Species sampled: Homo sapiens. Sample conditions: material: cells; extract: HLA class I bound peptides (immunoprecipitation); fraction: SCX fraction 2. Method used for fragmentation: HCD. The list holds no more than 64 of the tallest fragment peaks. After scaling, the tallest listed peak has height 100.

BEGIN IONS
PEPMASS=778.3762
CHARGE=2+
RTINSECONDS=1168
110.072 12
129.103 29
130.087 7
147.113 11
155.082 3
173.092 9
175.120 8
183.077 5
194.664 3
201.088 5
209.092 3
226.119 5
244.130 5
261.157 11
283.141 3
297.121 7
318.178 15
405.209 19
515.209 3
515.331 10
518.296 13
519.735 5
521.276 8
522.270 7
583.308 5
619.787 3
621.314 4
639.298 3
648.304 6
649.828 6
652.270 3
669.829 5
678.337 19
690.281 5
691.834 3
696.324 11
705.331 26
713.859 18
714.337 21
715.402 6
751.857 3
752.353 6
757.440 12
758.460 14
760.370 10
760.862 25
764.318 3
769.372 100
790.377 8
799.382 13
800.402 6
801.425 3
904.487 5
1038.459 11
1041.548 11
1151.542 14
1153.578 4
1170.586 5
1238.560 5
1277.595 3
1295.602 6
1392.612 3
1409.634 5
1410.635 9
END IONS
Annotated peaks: 110.072 [immonium H] | 129.103 [y1-18] | 130.087 [y1-17] | 147.113 [y1] | 173.092 [a2] | 183.077 [b2-18] | 201.088 [b2] | 244.130 [y2-17] | 261.157 [y2] | 297.121 [b4-18] | 318.178 [y3] | 405.209 [y4] | 515.209 [b6] | 518.296 [y5] | 519.735 [b10(2+)] | 521.276 [y9(2+)] | 619.787 [b12(2+)] | 621.314 [y11(2+)] | 639.298 [b13-18(2+)] | 648.304 [b13(2+)] | 649.828 [y12(2+)] | 652.270 [b7] | 669.829 [y13-17(2+)] | 678.337 [y13(2+)] | 696.324 [b14-18(2+)] | 705.331 [b14(2+)] | 713.859 [y14(2+)] | 769.372 [p-18(2+)] | 904.487 [y8] | 1038.459 [b10] | 1041.548 [y9] | 1151.542 [b11] | 1153.578 [y10-17] | 1170.586 [y10] | 1238.560 [b12] | 1277.595 [b13-18] | 1295.602 [b13] | 1392.612 [b14-17] | 1409.634 [b14] | 1410.635 [b14 iso1]
Match: EAGGAEHRTELSGNK
Posterior probability: 99%
PTMs: none | Formula: C62H102N22O25 | Monoisotopic mass: 1554.7386 Da | Mass error: -0.5 ppm | Observed mass: 1554.738 Da